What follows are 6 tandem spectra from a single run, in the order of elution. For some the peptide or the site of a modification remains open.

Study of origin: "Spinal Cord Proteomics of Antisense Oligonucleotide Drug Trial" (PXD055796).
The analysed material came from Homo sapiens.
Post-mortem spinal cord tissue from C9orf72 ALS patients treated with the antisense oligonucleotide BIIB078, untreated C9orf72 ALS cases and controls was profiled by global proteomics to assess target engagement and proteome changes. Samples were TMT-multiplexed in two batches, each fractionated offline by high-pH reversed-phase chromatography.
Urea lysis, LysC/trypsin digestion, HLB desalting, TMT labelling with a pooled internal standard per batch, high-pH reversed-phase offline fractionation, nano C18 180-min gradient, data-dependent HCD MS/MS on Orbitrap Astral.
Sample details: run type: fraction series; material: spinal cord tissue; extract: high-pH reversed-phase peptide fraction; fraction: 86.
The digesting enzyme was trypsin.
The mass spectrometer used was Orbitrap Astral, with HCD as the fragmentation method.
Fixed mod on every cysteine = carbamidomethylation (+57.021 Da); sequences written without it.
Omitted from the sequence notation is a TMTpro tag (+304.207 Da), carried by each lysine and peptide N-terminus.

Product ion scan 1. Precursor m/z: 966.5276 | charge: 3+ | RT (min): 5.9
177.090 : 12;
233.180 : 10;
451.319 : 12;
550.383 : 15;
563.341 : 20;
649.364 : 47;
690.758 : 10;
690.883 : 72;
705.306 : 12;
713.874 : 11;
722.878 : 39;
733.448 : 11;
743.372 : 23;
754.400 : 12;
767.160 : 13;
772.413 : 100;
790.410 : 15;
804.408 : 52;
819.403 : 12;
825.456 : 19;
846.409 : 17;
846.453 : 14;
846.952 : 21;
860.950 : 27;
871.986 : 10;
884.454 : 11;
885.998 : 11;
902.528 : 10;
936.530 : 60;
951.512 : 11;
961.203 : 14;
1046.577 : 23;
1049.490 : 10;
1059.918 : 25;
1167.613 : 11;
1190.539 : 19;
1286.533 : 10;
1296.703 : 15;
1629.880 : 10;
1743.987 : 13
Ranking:
#1 KGGETSEM[Oxidation]YLIQPDSSVK, very likely, 90%
Modified residues: oxidation on M8
Calculated monoisotopic mass: 2896.5674 Da
Error: -2.2 ppm
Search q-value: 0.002
Protein match: Fibrinogen beta chain (FGB, P02675)
What each peak is:
- 451.32: y1
- 550.38: y2
- 936.53: y6
- 649.36: b7^2
- 722.88: b8^2
- 804.41: b9^2
- 860.95: b10^2
- 1046.58: y7-H2O
- 713.87: b8-H2O^2

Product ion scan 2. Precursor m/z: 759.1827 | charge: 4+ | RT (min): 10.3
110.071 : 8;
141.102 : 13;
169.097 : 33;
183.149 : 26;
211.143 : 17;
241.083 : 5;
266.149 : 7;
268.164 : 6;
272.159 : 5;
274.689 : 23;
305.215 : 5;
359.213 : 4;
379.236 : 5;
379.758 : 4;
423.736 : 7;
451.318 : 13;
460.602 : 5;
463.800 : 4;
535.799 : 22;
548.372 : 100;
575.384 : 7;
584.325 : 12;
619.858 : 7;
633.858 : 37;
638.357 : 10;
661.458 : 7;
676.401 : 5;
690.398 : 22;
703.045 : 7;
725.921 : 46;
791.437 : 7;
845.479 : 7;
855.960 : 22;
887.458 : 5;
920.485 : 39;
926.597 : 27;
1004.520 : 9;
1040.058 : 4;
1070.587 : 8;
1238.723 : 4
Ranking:
#1 RSPEAPQPVIAMEEPAVPAPLPK as its M+1 isotope, near certain, 99%
Modified residues: only the fixed ones
Calculated monoisotopic mass: 3031.7026 Da
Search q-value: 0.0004
Protein match: Hematopoietic lineage cell-specific protein (HCLS1, P14317)
What each peak is:
- 451.32: y1
- 548.37: y2
- 274.69: y2^2
- 661.46: y3
- 379.76: y4^2
- 926.60: y6
- 463.80: y6^2
- 845.48: b5
- 1070.59: b7
- 535.80: b7^2
- 584.33: b8^2
- 633.86: b9^2
- 690.40: b10^2
- 725.92: b11^2
- 791.44: b12^2
- 855.96: b13^2
- 920.49: b14^2
- 1004.52: b16^2
- 141.10: internal AP-CO
- 169.10: internal AP
- 183.15: internal PL-CO
- 211.14: internal PL
- 266.15: internal PAP
- 268.16: internal PAV
- 379.24: internal PAPL
- 305.22: intact tag

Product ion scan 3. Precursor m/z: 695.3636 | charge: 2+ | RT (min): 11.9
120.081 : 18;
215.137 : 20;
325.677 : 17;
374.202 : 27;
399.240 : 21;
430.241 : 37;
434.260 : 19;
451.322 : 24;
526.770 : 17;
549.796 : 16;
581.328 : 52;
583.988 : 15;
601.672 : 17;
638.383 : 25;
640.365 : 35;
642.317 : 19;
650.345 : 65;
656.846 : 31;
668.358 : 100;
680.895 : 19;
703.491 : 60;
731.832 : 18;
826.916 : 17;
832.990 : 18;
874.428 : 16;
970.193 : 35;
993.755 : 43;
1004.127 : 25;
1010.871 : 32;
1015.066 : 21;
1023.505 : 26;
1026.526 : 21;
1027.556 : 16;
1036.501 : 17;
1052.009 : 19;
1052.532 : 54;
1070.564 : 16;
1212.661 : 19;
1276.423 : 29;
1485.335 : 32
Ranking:
#1 EFSPFGTITS, long shot, 35%
#2 none of these, likely, 65%
What each peak is:
- 434.26: b1
- 581.33: b2
- 668.36: b3
- 1070.56: b7
- 650.35: b3-H2O
- 1052.53: b7-H2O
- 640.37: a3
- 120.08: F immonium

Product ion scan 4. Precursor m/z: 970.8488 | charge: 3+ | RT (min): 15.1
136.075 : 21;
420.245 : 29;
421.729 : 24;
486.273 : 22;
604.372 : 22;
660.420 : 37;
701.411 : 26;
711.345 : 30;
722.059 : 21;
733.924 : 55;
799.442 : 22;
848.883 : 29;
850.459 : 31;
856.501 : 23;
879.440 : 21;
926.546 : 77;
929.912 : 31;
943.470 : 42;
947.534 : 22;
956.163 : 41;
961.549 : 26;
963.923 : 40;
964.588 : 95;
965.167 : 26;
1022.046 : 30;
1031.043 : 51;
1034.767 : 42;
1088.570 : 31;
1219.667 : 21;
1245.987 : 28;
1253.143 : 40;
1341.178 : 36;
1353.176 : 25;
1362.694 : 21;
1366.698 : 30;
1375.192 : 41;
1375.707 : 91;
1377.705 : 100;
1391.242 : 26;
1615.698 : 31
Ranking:
#1 TSIEDQDELSSLLQVPLVAGTVNR and a sodium ion in place of a proton (+21.982 Da), position not fixed by the fragments, long shot, 30%
#2 none of these, likely, 70%
What each peak is:
- 926.55: y9
- 733.92: y14^2
- 1031.04: y19^2
- 1088.57: y20^2
- 1253.14: y23^2
- 850.46: b5
- 1022.05: y19-H2O^2
- 965.17: prec-NH3^3

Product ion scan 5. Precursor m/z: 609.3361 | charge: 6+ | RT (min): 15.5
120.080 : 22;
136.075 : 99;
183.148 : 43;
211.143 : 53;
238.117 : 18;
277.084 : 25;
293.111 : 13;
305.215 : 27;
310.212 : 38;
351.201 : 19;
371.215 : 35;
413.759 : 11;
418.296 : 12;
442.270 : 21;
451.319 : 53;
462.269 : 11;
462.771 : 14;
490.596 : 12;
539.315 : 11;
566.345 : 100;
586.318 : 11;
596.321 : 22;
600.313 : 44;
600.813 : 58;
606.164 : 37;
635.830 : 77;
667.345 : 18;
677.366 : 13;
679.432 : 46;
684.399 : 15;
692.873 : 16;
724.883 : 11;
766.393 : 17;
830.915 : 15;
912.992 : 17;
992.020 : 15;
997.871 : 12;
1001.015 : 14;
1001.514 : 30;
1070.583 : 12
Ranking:
#1 HLEGLSEEAIM[Oxidation]ELNLPTGIPIVYELDK as its M+3 isotope, likely, 65%
#2 HLEGLSEEAIMELNLP[Oxidation]TGIPIVYELDK as its M+3 isotope, long shot, 10%
#3 HLEGLSEEAIMELNLPTGIP[Oxidation]IVYELDK as its M+3 isotope, long shot, 10%
The peaks do not settle the modification site.
Protein match: Phosphoglycerate mutase 1 (PGAM1, P18669)
What each peak is for the leading candidate:
- 451.32: y1
- 566.35: y2
- 679.43: y3
- 442.27: b1
- 684.40: b3
- 371.22: b4^2
- 1070.58: b7
- 600.31: b8^2
- 635.83: b9^2
- 462.27: b6-H2O^2
- 183.15: internal LP-CO
- 211.14: internal LP
- 277.08: internal M[Oxidation]E
- 293.11: internal YE
- 310.21: internal PIV
- 136.08: Y immonium
- 305.22: intact tag
- 462.77: b6-H2O^2+i
- 600.81: b8^2+i

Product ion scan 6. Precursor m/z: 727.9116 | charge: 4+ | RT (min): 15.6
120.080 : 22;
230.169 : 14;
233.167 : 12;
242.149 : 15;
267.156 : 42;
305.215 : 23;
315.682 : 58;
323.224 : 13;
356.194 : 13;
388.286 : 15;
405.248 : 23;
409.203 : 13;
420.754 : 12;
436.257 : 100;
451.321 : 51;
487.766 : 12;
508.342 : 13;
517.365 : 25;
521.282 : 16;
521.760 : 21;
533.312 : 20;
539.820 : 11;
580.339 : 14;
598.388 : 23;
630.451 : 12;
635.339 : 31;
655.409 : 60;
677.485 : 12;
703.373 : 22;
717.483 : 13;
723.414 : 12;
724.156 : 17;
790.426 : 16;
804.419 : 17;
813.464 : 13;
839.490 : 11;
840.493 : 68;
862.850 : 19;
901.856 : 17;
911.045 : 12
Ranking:
#1 MPPPLPTRVDFSLAGALN[Deamidated]AGFK, long shot, 20%
#2 MPPPLPTR[Deamidated]VDFSLAGALNAGFK, long shot, 15%
#3 none of these, likely, 65%
The peaks do not settle the modification site.
What each peak is for the leading candidate:
- 451.32: y1
- 598.39: y2
- 655.41: y3
- 436.26: b1
- 533.31: b2
- 840.49: b5
- 723.41: prec-H2O^4
- 242.15: internal LAG
- 405.25: internal PPPL
- 120.08: F immonium
- 305.22: intact tag